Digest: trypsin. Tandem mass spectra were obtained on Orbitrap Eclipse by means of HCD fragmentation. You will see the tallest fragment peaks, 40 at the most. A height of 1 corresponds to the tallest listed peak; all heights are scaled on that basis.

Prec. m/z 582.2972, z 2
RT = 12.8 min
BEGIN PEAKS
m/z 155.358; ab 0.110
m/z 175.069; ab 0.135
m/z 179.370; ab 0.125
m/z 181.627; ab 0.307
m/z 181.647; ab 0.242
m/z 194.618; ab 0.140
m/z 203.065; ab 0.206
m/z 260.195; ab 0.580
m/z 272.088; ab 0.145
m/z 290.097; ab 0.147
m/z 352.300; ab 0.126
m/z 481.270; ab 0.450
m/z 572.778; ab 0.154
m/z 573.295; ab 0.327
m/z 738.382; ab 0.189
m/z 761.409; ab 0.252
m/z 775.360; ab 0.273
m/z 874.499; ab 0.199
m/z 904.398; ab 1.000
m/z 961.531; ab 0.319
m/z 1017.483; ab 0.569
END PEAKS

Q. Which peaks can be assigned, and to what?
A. 260.195 = y2+ | 761.409 = y6+ | 874.499 = y7+ | 961.531 = y8+ | 481.270 = y8++ | 203.065 = b2+ | 290.097 = b3+ | 775.360 = b7+ | 904.398 = b8+ | 1017.483 = b9+ | 272.088 = b3-H2O+ | 175.069 = a2+ | 573.295 = precursor-H2O++

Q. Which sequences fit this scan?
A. SDSLTRDELK
Confidence: firm